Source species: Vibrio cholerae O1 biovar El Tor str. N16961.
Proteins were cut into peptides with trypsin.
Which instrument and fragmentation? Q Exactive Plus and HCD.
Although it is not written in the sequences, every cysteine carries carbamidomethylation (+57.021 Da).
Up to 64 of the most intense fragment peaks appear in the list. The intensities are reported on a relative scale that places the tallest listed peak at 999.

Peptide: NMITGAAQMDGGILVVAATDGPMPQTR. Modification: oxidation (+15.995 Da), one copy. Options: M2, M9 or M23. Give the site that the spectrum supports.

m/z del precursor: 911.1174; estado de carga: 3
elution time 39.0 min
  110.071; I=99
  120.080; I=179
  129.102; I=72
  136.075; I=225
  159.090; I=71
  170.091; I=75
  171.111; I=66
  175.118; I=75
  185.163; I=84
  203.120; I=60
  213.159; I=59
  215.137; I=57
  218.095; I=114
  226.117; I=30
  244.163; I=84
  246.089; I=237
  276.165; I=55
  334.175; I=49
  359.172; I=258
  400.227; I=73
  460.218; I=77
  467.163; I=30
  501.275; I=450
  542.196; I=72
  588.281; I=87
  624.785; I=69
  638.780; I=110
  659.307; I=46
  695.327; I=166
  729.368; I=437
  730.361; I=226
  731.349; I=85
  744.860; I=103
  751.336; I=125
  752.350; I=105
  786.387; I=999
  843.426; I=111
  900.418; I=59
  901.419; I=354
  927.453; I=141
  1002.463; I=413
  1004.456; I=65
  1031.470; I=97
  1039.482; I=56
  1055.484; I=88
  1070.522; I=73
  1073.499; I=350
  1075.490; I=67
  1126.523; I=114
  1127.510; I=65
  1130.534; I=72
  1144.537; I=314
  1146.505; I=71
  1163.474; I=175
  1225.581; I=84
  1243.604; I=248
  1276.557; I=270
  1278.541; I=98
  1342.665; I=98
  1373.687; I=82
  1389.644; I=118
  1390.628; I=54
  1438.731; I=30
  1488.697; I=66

Site = M9; peptide = NMITGAAQM[Oxidation]DGGILVVAATDGPMPQTR. The ions b2 at 246.089, b3 at 359.172 and b6 at 588.281 fit M9 and not M2. There is a fit between y6 at 729.368, y7 at 786.387 and y9 at 1002.463 and M9, and none between y6 at 729.368, y7 at 786.387 and y9 at 1002.463 and M23.

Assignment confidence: highly likely, 90%
Peaks accounted for:
* 175.118 = y1
* 276.165 = y2
* 501.275 = y4
* 729.368 = y6
* 786.387 = y7
* 901.419 = y8
* 1002.463 = y9
* 1073.499 = y10
* 1144.537 = y11
* 1243.604 = y12
* 1342.665 = y13
* 246.089 = b2
* 359.172 = b3
* 460.218 = b4
* 588.281 = b6
* 1163.474 = b12
* 1276.557 = b13
* 1389.644 = b14
* 1488.697 = b15
* 1055.484 = y10-H2O
* 1126.523 = y11-H2O
* 1127.510 = y11-NH3
* 1225.581 = y12-H2O
* 1438.731 = y14-NH3
* 218.095 = a2
* 171.111 = GI internal
* 185.163 = LV-CO internal
* 213.159 = LV internal
* 215.137 = IT internal
* 226.117 = PQ internal